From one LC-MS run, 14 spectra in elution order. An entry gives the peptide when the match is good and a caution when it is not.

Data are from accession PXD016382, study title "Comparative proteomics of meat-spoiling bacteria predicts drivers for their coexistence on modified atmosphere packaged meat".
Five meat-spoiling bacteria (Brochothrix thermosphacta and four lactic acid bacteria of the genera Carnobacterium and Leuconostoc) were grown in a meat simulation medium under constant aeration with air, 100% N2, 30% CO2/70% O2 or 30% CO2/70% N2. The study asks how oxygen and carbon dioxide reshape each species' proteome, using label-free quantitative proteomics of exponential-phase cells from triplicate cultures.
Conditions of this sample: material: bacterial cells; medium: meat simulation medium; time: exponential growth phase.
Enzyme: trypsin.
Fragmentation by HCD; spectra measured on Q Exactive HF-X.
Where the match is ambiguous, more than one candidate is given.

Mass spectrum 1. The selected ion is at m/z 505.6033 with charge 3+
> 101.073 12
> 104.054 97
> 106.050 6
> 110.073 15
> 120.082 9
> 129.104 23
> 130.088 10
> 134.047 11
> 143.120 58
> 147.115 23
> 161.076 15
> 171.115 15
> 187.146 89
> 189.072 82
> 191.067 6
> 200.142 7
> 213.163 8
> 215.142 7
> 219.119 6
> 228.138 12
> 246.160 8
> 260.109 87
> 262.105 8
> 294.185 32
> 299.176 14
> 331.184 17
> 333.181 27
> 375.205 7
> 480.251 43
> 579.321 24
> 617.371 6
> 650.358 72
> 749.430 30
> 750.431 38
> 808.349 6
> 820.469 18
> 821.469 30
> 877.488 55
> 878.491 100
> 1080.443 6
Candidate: TIDDMAHIGQATIK selected as M+1
How sure: unlikely, 20%
Other contenders: TIDDMAHLGQATIK selected as M+1 (unlikely, 10%)
Peak assignments (top candidate): 104.054 is imm M, 110.073 is imm H, 130.088 is y1-NH3, 147.115 is y1, 187.146 is a2, 215.142 is b2, 617.371 is y6

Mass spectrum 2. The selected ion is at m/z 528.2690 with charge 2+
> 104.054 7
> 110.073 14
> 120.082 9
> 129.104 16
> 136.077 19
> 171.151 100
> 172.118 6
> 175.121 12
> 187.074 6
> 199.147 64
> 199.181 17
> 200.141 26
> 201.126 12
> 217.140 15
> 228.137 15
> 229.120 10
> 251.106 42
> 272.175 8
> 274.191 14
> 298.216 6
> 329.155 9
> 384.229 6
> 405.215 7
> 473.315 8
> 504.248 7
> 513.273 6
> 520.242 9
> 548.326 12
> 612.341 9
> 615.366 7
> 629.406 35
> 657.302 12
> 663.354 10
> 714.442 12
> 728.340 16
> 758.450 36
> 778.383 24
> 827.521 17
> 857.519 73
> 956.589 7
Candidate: QFYLN[Deamidated]DVR
How sure: unlikely, 35%
Other contenders: nothing close
Peak assignments: 120.082 is imm F, 136.077 is imm Y, 175.121 is y1, 274.191 is y2, 504.248 is y4

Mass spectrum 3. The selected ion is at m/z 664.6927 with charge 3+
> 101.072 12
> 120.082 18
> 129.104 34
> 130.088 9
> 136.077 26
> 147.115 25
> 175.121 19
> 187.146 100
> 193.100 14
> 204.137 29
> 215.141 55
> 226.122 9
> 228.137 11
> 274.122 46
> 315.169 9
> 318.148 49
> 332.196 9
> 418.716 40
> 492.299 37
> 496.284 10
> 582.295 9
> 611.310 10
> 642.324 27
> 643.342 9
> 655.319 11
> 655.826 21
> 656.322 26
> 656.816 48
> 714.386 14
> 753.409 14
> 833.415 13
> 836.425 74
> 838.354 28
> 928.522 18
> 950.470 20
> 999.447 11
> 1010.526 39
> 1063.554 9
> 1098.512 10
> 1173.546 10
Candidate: TLLTDKNAALNPQDTTFK selected as M+1
How sure: probable, 90%
Other contenders: nothing close
Modified residues: none; Stretches of unproven order: T1-L2, L3-A9, P12-Q13, T15-F17
Peak assignments: 101.072 is imm Q, 120.082 is imm F, 129.104 is y1-H2O, 130.088 is y1-NH3, 147.115 is y1, 187.146 is a2, 215.141 is b2, 418.716 is y7²⁺, 496.284 is y4, 611.310 is y5, 836.425 is y7, 928.522 is b9, 950.470 is y8, 1063.554 is y9

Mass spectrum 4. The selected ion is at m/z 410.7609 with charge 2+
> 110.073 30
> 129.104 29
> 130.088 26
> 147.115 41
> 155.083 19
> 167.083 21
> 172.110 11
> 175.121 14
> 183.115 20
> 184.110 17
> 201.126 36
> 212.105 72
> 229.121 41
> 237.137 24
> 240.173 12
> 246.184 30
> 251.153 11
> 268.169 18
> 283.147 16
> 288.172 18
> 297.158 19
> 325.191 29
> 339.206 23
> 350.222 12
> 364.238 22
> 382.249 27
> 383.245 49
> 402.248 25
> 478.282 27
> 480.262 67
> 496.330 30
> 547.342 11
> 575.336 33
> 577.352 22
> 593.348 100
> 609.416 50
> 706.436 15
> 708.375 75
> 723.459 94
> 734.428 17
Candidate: PNLLHVK
How sure: confident, 99%
Other contenders: nothing close
Modified residues: none; Error: +12.9 ppm; Species: Leuconostoc gelidum; Stretches of unproven order: none
Peak assignments: 110.073 is imm H, 129.104 is y1-H2O, 130.088 is y1-NH3, 147.115 is y1, 184.110 is a2, 212.105 is b2, 237.137 is HV internal, 246.184 is y2, 251.153 is LH internal, 288.172 is b5²⁺, 325.191 is b3, 350.222 is LHV internal, 364.238 is LLH internal, 383.245 is y3, 402.248 is parent-NH3²⁺, 478.282 is NLLH internal, 496.330 is y4, 547.342 is a5, 575.336 is b5, 609.416 is y5, 706.436 is y6-NH3, 723.459 is y6

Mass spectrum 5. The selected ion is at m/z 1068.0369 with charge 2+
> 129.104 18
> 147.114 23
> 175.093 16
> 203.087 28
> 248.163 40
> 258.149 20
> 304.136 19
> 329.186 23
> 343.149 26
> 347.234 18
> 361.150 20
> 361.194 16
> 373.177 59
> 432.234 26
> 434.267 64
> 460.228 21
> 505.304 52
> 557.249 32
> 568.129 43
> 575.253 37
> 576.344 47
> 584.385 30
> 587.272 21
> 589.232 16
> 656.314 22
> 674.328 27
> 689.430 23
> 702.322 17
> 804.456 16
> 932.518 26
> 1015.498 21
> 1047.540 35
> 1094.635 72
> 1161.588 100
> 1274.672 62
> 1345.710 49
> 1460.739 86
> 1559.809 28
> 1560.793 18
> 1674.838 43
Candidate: AMTGVDVDALNDQDLAASVTK selected as M+1
How sure: confident, 99%
Other contenders: nothing close
Modified residues: none; Species: Leuconostoc gelidum; Stretches of unproven order: A1-M2, G4-V5
Peak assignments: 129.104 is y1-H2O, 147.114 is y1, 175.093 is a2, 203.087 is b2, 248.163 is y2, 258.149 is TGV internal, 304.136 is b3, 329.186 is AASV internal, 343.149 is b4-H2O, 347.234 is y3, 373.177 is TGVD internal, 432.234 is a5, 434.267 is y4, 460.228 is b5, 505.304 is y5, 557.249 is b6-H2O, 575.253 is b6, 576.344 is y6, 656.314 is b7-H2O, 674.328 is b7, 689.430 is y7, 804.456 is y8, 932.518 is y9, 1047.540 is y10, 1161.588 is y11, 1274.672 is y12, 1345.710 is y13, 1460.739 is y14, 1559.809 is y15, 1674.838 is y16

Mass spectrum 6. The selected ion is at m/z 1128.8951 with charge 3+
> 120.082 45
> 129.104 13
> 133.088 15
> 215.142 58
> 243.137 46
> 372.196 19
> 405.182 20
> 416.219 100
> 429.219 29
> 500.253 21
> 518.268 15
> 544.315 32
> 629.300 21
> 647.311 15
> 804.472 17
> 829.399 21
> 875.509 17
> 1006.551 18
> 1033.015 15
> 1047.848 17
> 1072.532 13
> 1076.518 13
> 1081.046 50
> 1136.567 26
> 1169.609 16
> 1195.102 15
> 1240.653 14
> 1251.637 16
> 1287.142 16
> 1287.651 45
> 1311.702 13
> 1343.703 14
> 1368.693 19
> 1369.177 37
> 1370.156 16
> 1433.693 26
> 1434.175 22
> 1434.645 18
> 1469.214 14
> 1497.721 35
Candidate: ELFGAEYANVQ[Deamidated]PHSGSQANAAAYMAFLKPGDK selected as M+1
How sure: likely, 65%
Other contenders: ELFGAEYANVQPHSGSQAN[Deamidated]AAAYMAFLKPGDK selected as M+1 (unlikely, 10%)
Peak assignments (top candidate): 120.082 is imm F, 129.104 is y1-H2O, 215.142 is a2, 243.137 is b2, 372.196 is b3-H2O, 405.182 is FGAE internal, 416.219 is y4, 429.219 is b4-H2O, 500.253 is b5-H2O, 518.268 is b5, 544.315 is y5, 629.300 is b6-H2O, 647.311 is b6, 804.472 is y7, 875.509 is y8, 1006.551 is y9, 1047.848 is y30³⁺, 1072.532 is y21-NH3²⁺, 1076.518 is b10-H2O, 1081.046 is y21²⁺, 1136.567 is y22-H2O²⁺, 1169.609 is y10, 1195.102 is y23²⁺, 1240.653 is y11, 1287.651 is y25²⁺, 1311.702 is y12, 1369.177 is y26²⁺, 1433.693 is y27²⁺, 1469.214 is y28²⁺, 1497.721 is y29²⁺

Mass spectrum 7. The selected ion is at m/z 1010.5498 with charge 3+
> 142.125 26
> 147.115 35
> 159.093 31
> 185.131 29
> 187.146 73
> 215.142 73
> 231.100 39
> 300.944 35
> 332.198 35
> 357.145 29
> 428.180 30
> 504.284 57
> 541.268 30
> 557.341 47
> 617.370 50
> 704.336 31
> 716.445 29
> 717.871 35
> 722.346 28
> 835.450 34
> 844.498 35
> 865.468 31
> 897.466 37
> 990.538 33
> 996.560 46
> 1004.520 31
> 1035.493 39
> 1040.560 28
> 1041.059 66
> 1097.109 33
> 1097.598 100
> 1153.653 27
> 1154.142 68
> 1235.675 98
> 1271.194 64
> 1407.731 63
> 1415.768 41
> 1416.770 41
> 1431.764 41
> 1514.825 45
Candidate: ITN[Deamidated]GTAYIITNNHVVANSDALQVITAGGAK selected as M+2
How sure: likely, 75%
Other contenders: ITNGTAYIITNN[Deamidated]HVVANSDALQVITAGGAK selected as M+2 (unlikely, 5%); ITNGTAYIITN[Deamidated]NHVVANSDALQVITAGGAK selected as M+2 (unlikely, 5%)
Species: Leuconostoc gelidum
Peak assignments (top candidate): 147.115 is y1, 187.146 is a2, 215.142 is b2, 332.198 is y4, 504.284 is y6, 541.268 is b6-H2O, 617.370 is y7, 704.336 is b7-H2O, 716.445 is y8, 722.346 is b7, 844.498 is y9, 1040.560 is y21²⁺, 1041.059 is y21²⁺ M+1, 1097.109 is y22²⁺, 1153.653 is y23²⁺, 1415.768 is y15, 1416.770 is y15 M+1, 1514.825 is y16

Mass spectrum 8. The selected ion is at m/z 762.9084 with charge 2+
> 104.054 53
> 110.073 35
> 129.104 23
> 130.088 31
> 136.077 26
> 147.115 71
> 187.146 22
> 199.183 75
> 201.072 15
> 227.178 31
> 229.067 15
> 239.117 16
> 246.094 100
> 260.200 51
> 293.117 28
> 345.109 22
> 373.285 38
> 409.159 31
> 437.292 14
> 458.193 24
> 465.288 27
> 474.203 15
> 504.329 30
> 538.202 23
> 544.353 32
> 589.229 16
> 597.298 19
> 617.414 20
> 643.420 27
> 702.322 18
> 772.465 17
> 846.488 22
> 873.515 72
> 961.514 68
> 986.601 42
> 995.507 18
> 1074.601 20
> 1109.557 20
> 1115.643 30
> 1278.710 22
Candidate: MNYEITEVGNILK selected as M+1
How sure: confident, 99%
Other contenders: nothing close
Modified residues: none; Species: Leuconostoc gelidum; Stretches of unproven order: M1-N2, G9-N10
Peak assignments: 104.054 is imm M, 129.104 is y1-H2O, 130.088 is y1-NH3, 136.077 is imm Y, 147.115 is y1, 199.183 is IL-CO internal, 227.178 is IL internal, 229.067 is b2-NH3, 246.094 is b2, 260.200 is y2, 293.117 is YE internal, 373.285 is y3, 409.159 is b3, 538.202 is b4, 544.353 is y5, 643.420 is y6, 772.465 is y7, 873.515 is y8, 986.601 is y9, 1115.643 is y10, 1278.710 is y11

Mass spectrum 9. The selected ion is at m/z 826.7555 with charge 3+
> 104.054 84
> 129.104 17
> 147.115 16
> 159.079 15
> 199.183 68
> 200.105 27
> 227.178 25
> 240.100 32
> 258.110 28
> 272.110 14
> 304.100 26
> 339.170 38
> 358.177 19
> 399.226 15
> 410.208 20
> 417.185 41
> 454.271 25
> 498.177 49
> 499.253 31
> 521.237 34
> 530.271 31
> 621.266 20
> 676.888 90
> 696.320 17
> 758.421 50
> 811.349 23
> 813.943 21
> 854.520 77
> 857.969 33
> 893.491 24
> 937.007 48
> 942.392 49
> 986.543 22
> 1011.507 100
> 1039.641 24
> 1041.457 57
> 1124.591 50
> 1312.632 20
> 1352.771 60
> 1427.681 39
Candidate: EQVAVDLNVIMAYGNNAHDIYK selected as M+1
How sure: possible, 40%
Other contenders: nothing close
Peak assignments: 104.054 is imm M, 129.104 is y1-H2O, 147.115 is y1, 240.100 is b2-H2O, 258.110 is b2, 339.170 is b3-H2O, 410.208 is b4-H2O

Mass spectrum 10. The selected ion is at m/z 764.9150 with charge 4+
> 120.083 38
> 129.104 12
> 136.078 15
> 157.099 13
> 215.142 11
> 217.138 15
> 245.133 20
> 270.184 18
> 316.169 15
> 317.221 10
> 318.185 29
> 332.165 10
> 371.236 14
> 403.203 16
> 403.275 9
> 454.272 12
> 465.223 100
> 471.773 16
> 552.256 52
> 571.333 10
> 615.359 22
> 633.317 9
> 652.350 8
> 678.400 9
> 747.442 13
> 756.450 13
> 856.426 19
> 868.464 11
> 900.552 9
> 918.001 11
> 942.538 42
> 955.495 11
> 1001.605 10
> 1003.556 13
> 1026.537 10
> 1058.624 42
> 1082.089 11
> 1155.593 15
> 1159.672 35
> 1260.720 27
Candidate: IGFIGTGVM[Oxidation]GTGIVNNLLHAGHQVTVYNR selected as M+2
How sure: probable, 90%
Other contenders: nothing close
Modified residues: oxidation on M9; Stretches of unproven order: I1-F3, I4-M9, G10-I13, N15-V24, T25-R29
Peak assignments: 120.083 is imm F, 136.078 is imm Y, 270.184 is GIV internal, 318.185 is b3, 371.236 is TGIV internal, 571.333 is b6-H2O, 652.350 is y5, 868.464 is y15²⁺, 918.001 is y16²⁺, 1082.089 is y20²⁺

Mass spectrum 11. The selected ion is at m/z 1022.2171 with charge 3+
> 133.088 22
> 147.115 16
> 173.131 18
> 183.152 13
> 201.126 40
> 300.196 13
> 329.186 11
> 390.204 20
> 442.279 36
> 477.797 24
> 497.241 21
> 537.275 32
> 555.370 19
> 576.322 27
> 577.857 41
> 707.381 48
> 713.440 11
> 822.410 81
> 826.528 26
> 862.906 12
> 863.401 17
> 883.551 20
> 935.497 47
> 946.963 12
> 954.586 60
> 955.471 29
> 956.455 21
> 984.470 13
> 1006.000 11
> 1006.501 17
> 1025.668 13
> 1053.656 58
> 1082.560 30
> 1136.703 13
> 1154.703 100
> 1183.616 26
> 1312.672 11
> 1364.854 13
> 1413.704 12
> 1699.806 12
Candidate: SRVVITGLGAVTPLGNDTETFLN[Deamidated]GIFNEK selected as M+1
How sure: probable, 90%
Other contenders: nothing close
Modified residues: deamidation on N23; Stretches of unproven order: S1-V4, T6-G7, P13-L14, G15-D17, G24-I25, N27-E28
Peak assignments: 147.115 is y1, 173.131 is VT-CO internal, 201.126 is VT internal, 329.186 is TGLG internal, 390.204 is y3, 442.279 is b4, 477.797 is b10²⁺, 497.241 is PLGND internal, 537.275 is y4, 555.370 is b5, 577.857 is b12²⁺, 707.381 is y6, 713.440 is b7, 822.410 is y7, 826.528 is b8, 883.551 is b9, 935.497 is y8, 946.963 is y17-NH3²⁺, 954.586 is b10, 955.471 is y17²⁺, 1006.000 is y18²⁺, 1006.501 is y18²⁺ M+1, 1053.656 is b11, 1082.560 is y9, 1136.703 is b12-H2O, 1154.703 is b12, 1183.616 is y10, 1312.672 is y11, 1364.854 is b14, 1413.704 is y12, 1699.806 is y15

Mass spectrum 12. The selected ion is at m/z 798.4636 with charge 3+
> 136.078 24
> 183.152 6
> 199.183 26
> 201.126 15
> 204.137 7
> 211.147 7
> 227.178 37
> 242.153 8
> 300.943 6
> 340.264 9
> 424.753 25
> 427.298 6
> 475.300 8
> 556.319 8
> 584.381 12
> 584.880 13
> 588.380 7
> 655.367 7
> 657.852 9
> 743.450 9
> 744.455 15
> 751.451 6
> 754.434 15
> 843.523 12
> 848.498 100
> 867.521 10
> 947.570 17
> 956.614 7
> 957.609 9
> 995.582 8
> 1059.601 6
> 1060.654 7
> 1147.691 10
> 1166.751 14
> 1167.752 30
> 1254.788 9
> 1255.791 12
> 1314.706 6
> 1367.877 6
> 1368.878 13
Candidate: LSHIGFVLQSYSLVPYLTVQK selected as M+1
How sure: confident, 99%
Other contenders: nothing close
Modified residues: none; Stretches of unproven order: L1-S2, H3-F6, S10-Y11, L17-V19, Q20-K21
Peak assignments: 136.078 is imm Y, 201.126 is b2, 242.153 is LQ internal, 424.753 is y7²⁺, 588.380 is y5, 655.367 is b6, 657.852 is b12-H2O²⁺, 751.451 is y6, 754.434 is b7, 848.498 is y7, 867.521 is b8, 947.570 is y8, 995.582 is b9, 1059.601 is b19²⁺, 1060.654 is y9, 1147.691 is y10, 1314.706 is b12-H2O

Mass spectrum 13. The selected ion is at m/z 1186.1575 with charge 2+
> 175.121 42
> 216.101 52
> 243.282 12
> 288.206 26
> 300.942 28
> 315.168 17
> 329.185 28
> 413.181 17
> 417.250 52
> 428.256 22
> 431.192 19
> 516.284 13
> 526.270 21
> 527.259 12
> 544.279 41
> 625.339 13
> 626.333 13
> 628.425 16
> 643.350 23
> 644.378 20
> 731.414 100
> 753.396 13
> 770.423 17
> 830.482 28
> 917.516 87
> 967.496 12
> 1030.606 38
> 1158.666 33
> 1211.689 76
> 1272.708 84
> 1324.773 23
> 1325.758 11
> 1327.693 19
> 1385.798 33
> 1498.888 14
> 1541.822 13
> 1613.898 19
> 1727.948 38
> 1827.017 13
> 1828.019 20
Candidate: SQSQLVNDLINQLSVSNIEIR selected as M+1
How sure: confident, 99%
Other contenders: nothing close
Modified residues: none; Stretches of unproven order: S1-Q2, S3-Q4, N17-I18
Peak assignments: 175.121 is y1, 216.101 is b2, 288.206 is y2, 315.168 is SNI internal, 329.185 is SQL internal, 413.181 is b4-H2O, 417.250 is y3, 428.256 is SQLV internal, 431.192 is b4, 516.284 is a5, 526.270 is b5-H2O, 544.279 is b5, 625.339 is b6-H2O, 643.350 is b6, 644.378 is y5, 731.414 is y6, 830.482 is y7, 917.516 is y8, 967.496 is b9-H2O, 1030.606 is y9, 1158.666 is y10, 1272.708 is y11, 1385.798 is y12, 1498.888 is y13, 1613.898 is y14, 1727.948 is y15, 1827.017 is y16, 1828.019 is y16 M+1

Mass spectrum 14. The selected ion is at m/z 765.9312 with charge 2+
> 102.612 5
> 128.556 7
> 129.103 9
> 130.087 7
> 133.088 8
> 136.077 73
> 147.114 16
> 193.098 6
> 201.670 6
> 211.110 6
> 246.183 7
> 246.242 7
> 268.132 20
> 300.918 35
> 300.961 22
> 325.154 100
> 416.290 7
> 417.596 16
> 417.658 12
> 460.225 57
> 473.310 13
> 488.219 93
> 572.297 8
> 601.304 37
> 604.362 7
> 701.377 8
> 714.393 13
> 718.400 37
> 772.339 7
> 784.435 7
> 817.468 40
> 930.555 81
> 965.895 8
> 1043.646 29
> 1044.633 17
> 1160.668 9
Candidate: IN[Ammonia-loss]GGYILVNMGGLVK
How sure: likely, 70%
Other contenders: nothing close
Peak assignments: 129.103 is y1-H2O, 130.087 is y1-NH3, 136.077 is imm Y, 147.114 is y1, 193.098 is b2-H2O, 211.110 is b2, 246.183 is y2, 268.132 is b3, 325.154 is b4, 416.290 is y4, 460.225 is a5, 473.310 is y5, 488.219 is b5, 601.304 is b6, 701.377 is y7-NH3, 714.393 is b7, 718.400 is y7, 817.468 is y8, 930.555 is y9, 1043.646 is y10